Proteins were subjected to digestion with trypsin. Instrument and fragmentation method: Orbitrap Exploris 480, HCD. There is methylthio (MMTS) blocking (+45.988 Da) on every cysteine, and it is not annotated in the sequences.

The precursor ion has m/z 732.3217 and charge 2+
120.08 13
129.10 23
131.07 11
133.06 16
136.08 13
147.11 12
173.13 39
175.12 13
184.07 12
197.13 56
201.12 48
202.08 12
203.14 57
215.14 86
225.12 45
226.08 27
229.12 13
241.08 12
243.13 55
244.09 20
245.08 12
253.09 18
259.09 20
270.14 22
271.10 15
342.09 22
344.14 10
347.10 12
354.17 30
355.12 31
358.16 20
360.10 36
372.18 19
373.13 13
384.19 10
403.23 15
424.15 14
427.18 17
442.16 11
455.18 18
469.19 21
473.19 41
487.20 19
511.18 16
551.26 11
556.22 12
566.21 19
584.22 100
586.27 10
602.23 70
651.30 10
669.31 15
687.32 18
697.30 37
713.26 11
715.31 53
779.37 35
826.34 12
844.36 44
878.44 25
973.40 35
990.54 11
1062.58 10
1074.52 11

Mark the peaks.
b5-H2O at 584.22 | a2 at 215.14 | b5 at 602.23 | y2 at 203.14 | b2 at 243.13 | b6 at 715.31 | internal SI at 201.12 | b2-H2O at 225.12 | b7 at 844.36 | internal LEDD at 473.19 | internal SI-CO at 173.13 | b6-H2O at 697.30 | internal EDD at 360.10 | b8 at 973.40 | internal EEN-H2O at 355.12 | b3-H2O at 354.17 | internal EN-H2O at 226.08 | internal EDD-H2O at 342.09 | b4-H2O at 469.19 | internal EN at 244.09 | internal EE at 259.09 | internal LED at 358.16 | b4 at 487.20 | b3 at 372.18 | a6 at 687.32 | internal EEN at 373.13 | internal DI at 229.12 | internal ED at 245.08 | internal NS at 202.08 | internal EE-H2O at 241.08 | internal NS-H2O at 184.07 | b7-H2O at 826.34 | internal DDI at 344.14

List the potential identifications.
ELEDDIEENSSIA - 99%

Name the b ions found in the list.
b2, b3, b4, b5, b6, b7 and b8.

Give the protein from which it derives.
DNA-binding protein BIN4 (Mp_5g12000, A0AAF6BHG7), residues 50 to 62; number of other genes with the same peptide: 1.